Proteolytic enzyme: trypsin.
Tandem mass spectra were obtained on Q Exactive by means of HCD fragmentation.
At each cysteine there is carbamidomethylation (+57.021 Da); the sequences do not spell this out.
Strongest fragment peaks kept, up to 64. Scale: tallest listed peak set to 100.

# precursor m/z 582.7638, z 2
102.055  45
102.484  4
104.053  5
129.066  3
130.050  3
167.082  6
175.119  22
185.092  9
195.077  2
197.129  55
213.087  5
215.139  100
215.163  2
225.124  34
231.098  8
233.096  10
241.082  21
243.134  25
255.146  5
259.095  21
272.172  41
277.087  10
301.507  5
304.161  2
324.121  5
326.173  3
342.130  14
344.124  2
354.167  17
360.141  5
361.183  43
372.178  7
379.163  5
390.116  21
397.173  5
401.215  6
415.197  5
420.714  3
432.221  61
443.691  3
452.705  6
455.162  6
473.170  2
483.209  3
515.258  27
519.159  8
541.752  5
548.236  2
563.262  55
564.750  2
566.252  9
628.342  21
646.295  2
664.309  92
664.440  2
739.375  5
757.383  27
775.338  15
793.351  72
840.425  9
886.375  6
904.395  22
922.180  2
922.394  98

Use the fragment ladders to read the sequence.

The precursor at m/z 582.7638 with charge 2+ has a neutral mass of 1163.513 Da.

The y series goes from the C-terminus, and its starting value is water plus a proton (19.018):
y1 175.119: +156.101 = R
y2 304.161: +129.042 = E
y3 361.183: +57.022 = G
y4 432.221: +71.038 = A
y5 563.262: +131.041 = M
y6 664.309: +101.047 = T
y7 793.351: +129.042 = E
y8 922.394: +129.043 = E
Gap from the last y ion to MH+: 242.13 = maybe E + L/I, or K + N; order not shown

b ladder, read from the N-terminal end, beginning with a proton (1.007):
b2 243.134: +242.127 = maybe E + L/I, or K + N; order not shown
b3 372.178: +129.044 = E

Partial sequence: [gap 242.127]EETMAGER.

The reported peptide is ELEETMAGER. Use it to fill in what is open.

242.127 Da is EL, whose residues add up to 242.127.
Total: 1163.513 Da calculated, 1163.513 Da from the precursor.

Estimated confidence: 0.99
Peak identities: 102.055 a1, 104.053 imm. M, 129.066 internal AG, 175.119 y1, 213.087 internal ET-H2O, 215.139 a2, 225.124 b2-H2O, 231.098 internal ET, 233.096 internal TM, 241.082 internal EE-H2O, 243.134 b2, 259.095 internal EE, 304.161 y2, 342.130 internal EET-H2O, 354.167 b3-H2O, 360.141 internal EET, 361.183 y3, 372.178 b3, 415.197 y4-NH3, 432.221 y4, 483.209 b4-H2O, 563.262 y5, 646.295 y6-H2O, 664.309 y6, 775.338 y7-H2O, 793.351 y7, 922.394 y8